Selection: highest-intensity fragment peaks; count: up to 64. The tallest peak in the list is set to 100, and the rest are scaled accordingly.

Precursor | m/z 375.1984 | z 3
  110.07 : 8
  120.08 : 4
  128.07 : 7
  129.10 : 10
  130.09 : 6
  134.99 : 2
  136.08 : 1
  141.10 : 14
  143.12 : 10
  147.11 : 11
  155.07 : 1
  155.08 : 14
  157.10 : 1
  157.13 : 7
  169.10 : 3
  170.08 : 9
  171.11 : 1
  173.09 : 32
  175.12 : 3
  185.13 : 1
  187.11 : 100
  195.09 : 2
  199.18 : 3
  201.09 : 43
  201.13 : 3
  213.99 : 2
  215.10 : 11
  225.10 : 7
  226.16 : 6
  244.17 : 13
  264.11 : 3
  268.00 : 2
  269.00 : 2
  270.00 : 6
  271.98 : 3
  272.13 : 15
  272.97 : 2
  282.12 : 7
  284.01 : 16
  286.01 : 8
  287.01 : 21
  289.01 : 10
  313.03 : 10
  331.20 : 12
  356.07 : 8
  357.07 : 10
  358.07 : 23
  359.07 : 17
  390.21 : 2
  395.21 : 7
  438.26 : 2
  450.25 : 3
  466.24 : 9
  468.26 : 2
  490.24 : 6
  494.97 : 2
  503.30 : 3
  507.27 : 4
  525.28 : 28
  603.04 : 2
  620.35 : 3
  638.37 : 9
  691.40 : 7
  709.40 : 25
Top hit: N(deam)VAEALGHSPK
Probability correct: 99%
Close rivals: none in contention
Mods: deamidation on N1
Monoisotopic mass: 1122.5669 Da
From protein: Interferon regulatory factor 2-binding protein 1 (IRF2BP1, Q8IU81)
Residues: 428-438
Organism: Homo sapiens
Fragment annotation: {"imm H": 110.07, "y1-H2O": 129.10, "y1-NH3": 130.09, "y1": 147.11, "y3-H2O 2+": 157.10, "a2": 187.11, "b2": 215.10, "y2-H2O": 226.16, "y2": 244.17, "GHS-H2O internal": 264.11, "AEA internal": 272.13, "GHS internal": 282.12, "y3": 331.20, "LGHS internal": 395.21, "y4-H2O": 450.25, "y4": 468.26, "y5-H2O": 507.27, "y5": 525.28, "y6-H2O": 620.35, "y6": 638.37, "y7-H2O": 691.40, "y7": 709.40}

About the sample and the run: Species: Homo sapiens. The protease used was trypsin. Fragmentation type: HCD.